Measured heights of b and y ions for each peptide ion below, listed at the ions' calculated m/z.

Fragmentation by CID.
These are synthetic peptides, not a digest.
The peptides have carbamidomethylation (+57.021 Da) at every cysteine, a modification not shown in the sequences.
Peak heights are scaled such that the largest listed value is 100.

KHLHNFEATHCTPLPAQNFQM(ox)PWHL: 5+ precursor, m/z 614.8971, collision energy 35
190.126 1 b3++
228.124 1 y3++
258.656 1 b4++
259.810 1 b6+++
266.161 1 b2
269.161 4 y2
276.650 8 y4++
315.677 1 b5++
326.503 1 b8+++
350.168 4 y5++
360.186 1 b9+++
379.245 1 b3
389.211 2 b6++
414.197 8 y6++
453.733 1 b7++
455.240 2 y3
459.216 1 b11+++
487.731 12 y7++
489.251 2 b8++
492.898 6 b12+++
516.304 6 b4
525.249 56 b13+++
544.753 15 y8++
552.293 37 y4
562.944 26 b14+++
595.295 18 b15+++
608.305 1 b10++
608.782 1 y9++
618.974 8 b16+++
630.347 19 b5
644.301 1 y10++
661.660 26 b17+++
664.978 1 y16+++
688.320 2 b11++
692.827 5 y11++
698.661 6 y17+++
699.674 100 b18+++
722.340 1 y18+++
738.844 12 b12++
748.697 6 b19+++
749.369 18 y12++
765.354 2 y19+++
777.415 1 b6
787.370 2 b13++
791.383 13 b20+++
797.895 7 y13++
814.377 1 y20+++
827.387 48 y6
840.395 16 b21+++
843.912 91 b14++
848.419 2 y14++
852.391 1 y21+++
872.746 1 b22+++
892.438 1 b15++
898.078 1 y22+++
906.458 1 b7
927.957 10 b16++
928.435 10 y15++
935.772 1 y23+++
974.455 9 y7
977.495 1 b8
980.459 1 b24+++
981.459 1 y24+++
991.986 5 b17++
1047.488 1 y17++
1049.008 1 b18++
1078.543 1 b9
1083.006 1 y18++
1088.498 7 y8
1122.542 1 b19++
1147.528 1 y19++
1186.571 1 b20++
1216.557 1 y9
1287.594 1 y10
1384.647 1 y11

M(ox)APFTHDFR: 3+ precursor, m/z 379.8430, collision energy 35
175.119 1 y1
219.080 19 b2
219.111 19 y3++
287.640 2 y4++
322.187 14 y2
338.164 2 y5++
351.157 2 b6++
408.671 5 b7++
411.698 9 y6++
437.214 4 y3
460.225 100 y7++
463.201 1 b4
482.205 1 b8++
495.743 16 y8++
564.249 1 b5
574.273 1 y4
675.321 2 y5
701.308 1 b6
822.389 1 y6

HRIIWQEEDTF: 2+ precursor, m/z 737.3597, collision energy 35
267.134 4 y2
294.167 9 b2
382.161 1 y3
407.251 6 b3
417.740 3 b6++
482.262 10 b7++
511.203 3 y4
520.335 48 b4
546.783 12 b8++
604.296 64 b9++
640.246 6 y5
654.820 100 b10++
668.830 1 y10++
706.415 35 b5
768.305 7 y6
834.473 24 b6
954.384 15 y7
963.516 16 b7
1067.468 2 y8
1092.558 9 b8
1180.552 3 y9
1207.585 11 b9
1308.633 1 b10
1336.653 1 y10

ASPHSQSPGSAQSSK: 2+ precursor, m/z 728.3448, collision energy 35
234.145 1 y2
256.129 1 b3
321.177 3 y3
348.159 1 b7++
381.193 1 y8++
393.188 4 b4
425.196 2 b9++
449.235 1 y4
480.220 4 b5
488.738 1 y10++
504.231 1 b11++
520.273 3 y5
532.254 1 y11++
600.784 7 y12++
607.305 1 y6
608.279 5 b6
611.776 1 b13++
649.310 100 y13++
655.292 4 b14++
664.326 2 y7
692.826 3 y14++
695.311 22 b7
761.379 25 y8
792.363 1 b8
848.411 18 y9
849.385 4 b9
976.469 5 y10
1007.454 1 b11
1063.501 17 y11
1135.513 2 b12
1200.560 4 y12
1222.545 1 b13
1309.577 5 b14

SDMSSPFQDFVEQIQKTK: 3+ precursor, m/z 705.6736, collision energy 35
203.066 1 b2
248.160 1 y2
252.661 1 y4++
309.203 1 y5++
334.107 4 b3
373.232 1 y6++
376.255 1 y3
421.139 3 b4
487.287 1 y8++
504.314 1 y4
508.171 6 b5
560.822 25 y9++
605.224 2 b6
617.398 2 y5
618.335 4 y10++
682.364 4 y11++
745.457 3 y6
755.899 2 y12++
804.425 85 y13++
847.941 72 y14++
874.499 1 y7
891.457 100 y15++
934.430 3 b16++
973.568 2 y8
984.954 2 b17++
995.378 41 b9
1120.636 3 y9
1142.446 1 b10
1235.663 1 y10
1607.843 1 y13

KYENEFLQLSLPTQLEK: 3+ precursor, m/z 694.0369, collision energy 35
259.153 1 y4++
276.155 1 y2
292.166 1 b2
358.203 7 y6++
389.239 1 y3
406.185 1 b6++
414.745 3 y7++
421.208 1 b3
458.261 2 y8++
462.727 1 b7++
514.803 3 y9++
517.298 1 y4
526.756 3 b8++
535.251 1 b4
578.832 2 y10++
583.298 13 b9++
618.346 18 y5
626.814 13 b10++
635.374 1 y11++
664.294 1 b5
683.356 32 b11++
715.398 100 y6
731.882 1 b12++
782.406 1 b13++
811.362 2 b6
828.483 12 y7
830.451 1 y14++
846.436 2 b14++
902.978 4 b15++
915.515 17 y8
924.446 4 b7
967.499 12 b16++
976.504 1 y16++
1028.599 3 y9
1052.505 4 b8
1156.657 1 y10
1165.589 2 b9
1252.621 1 b10
1269.741 1 y11
1365.705 2 b11

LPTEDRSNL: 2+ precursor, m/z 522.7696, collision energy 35
211.144 5 b2
245.143 1 y4++
246.145 1 y2
312.192 1 b3
333.177 1 y3
367.177 1 y6++
400.201 8 b7++
417.701 6 y7++
441.234 2 b4
457.222 12 b8++
466.228 100 y8++
489.278 2 y4
556.261 2 b5
604.305 8 y5
712.362 1 b6
733.348 7 y6
799.394 2 b7
834.395 22 y7
913.437 1 b8
931.448 5 y8